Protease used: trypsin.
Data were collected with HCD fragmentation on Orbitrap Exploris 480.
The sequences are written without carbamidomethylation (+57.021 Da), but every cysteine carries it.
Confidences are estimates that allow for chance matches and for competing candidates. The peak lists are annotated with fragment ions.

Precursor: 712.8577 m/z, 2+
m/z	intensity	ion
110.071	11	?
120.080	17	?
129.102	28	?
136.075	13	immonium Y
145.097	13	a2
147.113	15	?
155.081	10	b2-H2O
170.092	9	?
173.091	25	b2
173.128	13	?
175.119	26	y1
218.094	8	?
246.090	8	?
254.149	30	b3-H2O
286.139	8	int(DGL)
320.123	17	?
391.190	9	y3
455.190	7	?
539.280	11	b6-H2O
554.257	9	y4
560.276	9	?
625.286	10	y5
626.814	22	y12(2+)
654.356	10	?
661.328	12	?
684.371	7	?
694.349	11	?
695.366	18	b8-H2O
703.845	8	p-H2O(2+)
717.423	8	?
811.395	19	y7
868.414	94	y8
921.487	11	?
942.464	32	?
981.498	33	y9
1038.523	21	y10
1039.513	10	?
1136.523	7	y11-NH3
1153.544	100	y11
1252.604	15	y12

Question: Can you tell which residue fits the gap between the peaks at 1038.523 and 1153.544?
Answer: The difference is 115.021, which corresponds to aspartate (D), residue mass 115.027.

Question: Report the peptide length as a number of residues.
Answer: It contains 14 residues.

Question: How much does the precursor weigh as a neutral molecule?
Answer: Take the m/z, subtract 1.00728, multiply what remains by 2, and you get 1423.701 Da.

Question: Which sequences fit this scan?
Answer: ATVDGLGVSAYSER
How sure: 0.99